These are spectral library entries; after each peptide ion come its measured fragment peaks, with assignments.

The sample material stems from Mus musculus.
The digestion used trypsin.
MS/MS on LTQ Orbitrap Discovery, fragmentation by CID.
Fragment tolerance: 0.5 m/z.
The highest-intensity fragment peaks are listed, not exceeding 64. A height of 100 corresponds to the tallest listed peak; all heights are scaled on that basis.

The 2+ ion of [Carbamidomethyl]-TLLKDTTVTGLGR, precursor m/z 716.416
226.14 | 2; 232.21 | 3 <y2>; 242.16 | 4; 244.14 | 20 <a2>; 245.40 | 2
271.96 | 22 <b2>; 385.06 | 10 <b3>; 402.34 | 11 <y4>; 428.31 | 2; 485.42 | 2
503.37 | 20 <y5>; 504.53 | 4 <y5 M+1>; 506.37 | 2; 524.49 | 9 <y10++>; 545.29 | 3
559.21 | 2; 563.03 | 2; 563.88 | 3; 572.02 | 8; 581.02 | 30 <y11++>
584.29 | 2 <y6-H2O>; 602.33 | 8 <y6>; 603.32 | 2 <y6 M+1>; 610.30 | 3 <b5-H2O>; 622.01 | 2
628.32 | 14 <b5>; 629.37 | 3 <b5 M+1>; 637.63 | 5; 640.91 | 2; 642.42 | 2
652.96 | 2; 658.31 | 4; 659.46 | 4; 670.83 | 2; 675.80 | 2
677.08 | 2; 680.23 | 2; 684.08 | 2; 685.31 | 9 <y7-H2O>; 686.24 | 2 <y7-H2O M+1>
768.39 | 2; 773.17 | 2; 781.36 | 3; 786.02 | 2; 786.74 | 2
804.44 | 35 <y8>; 805.59 | 11 <y8 M+1>; 833.62 | 3; 882.82 | 3; 883.73 | 2
901.51 | 9 <a8 or y9-H2O>; 902.38 | 4; 919.49 | 100 <y9>; 920.49 | 27 <y9 M+1>; 929.48 | 5 <b8>
1029.20 | 4; 1030.78 | 4; 1047.53 | 61 <y10>; 1048.64 | 22 <y10 M+1>; 1142.59 | 2 <y11-H2O>
1143.62 | 2 <y11-NH3>; 1146.46 | 2; 1160.61 | 58 <y11>; 1161.67 | 19 <y11 M+1>
How sure: probable

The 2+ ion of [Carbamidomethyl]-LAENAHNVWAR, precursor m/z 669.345
214.11 | 13 <a2>; 242.05 | 23 <b2>; 319.21 | 19; 366.96 | 13; 370.95 | 16 <b3>
376.34 | 19; 432.32 | 32 <y3>; 467.36 | 19; 476.31 | 28; 477.79 | 14
484.24 | 29 <y8++>; 485.24 | 13; 517.72 | 100; 518.43 | 34; 530.45 | 13
531.32 | 39 <y4>; 533.42 | 30; 539.95 | 33; 549.02 | 34 <y9++>; 553.08 | 12
556.28 | 29 <b5>; 574.56 | 12; 575.38 | 11; 584.21 | 13 <y10++>; 584.89 | 18
590.15 | 11; 610.51 | 15; 618.21 | 18; 621.91 | 12; 626.14 | 31
628.37 | 11; 633.53 | 18; 638.11 | 29; 645.44 | 13 <y5>; 693.24 | 12 <b6>
747.59 | 11; 770.01 | 12; 782.37 | 86 <y6>; 783.61 | 25; 803.64 | 21
804.35 | 18; 814.06 | 11; 836.04 | 12; 837.29 | 18; 838.02 | 17
842.56 | 14; 853.28 | 50 <y7>; 869.29 | 24; 870.24 | 12; 889.45 | 14 <b8-NH3>
905.23 | 13; 906.33 | 39 <b8>; 967.42 | 37 <y8>; 968.62 | 27 <y8 M+1>; 980.27 | 13
999.68 | 11; 1079.22 | 12; 1095.39 | 51; 1096.32 | 66 <y9>; 1097.35 | 27 <y9 M+1>
1151.67 | 13; 1152.52 | 38; 1153.84 | 13; 1163.44 | 12 <b10>
How sure: probable

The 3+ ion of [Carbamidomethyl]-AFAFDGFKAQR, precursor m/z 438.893
132.14 | 1; 203.06 | 3; 231.07 | 3; 248.08 | 11 <a2 or b4++>; 276.10 | 3 <b2>
325.48 | 1; 347.07 | 2 <b3>; 354.04 | 4 <y6++>; 374.58 | 2; 395.54 | 1
403.26 | 2; 404.23 | 1; 411.48 | 2 <y7++>; 484.81 | 11 <y8++>; 485.41 | 6
502.49 | 2; 511.70 | 2; 520.52 | 100 <y9++>; 522.49 | 1; 548.88 | 4
564.48 | 1; 594.03 | 20 <y10++>; 599.86 | 3; 600.52 | 2
How sure: probable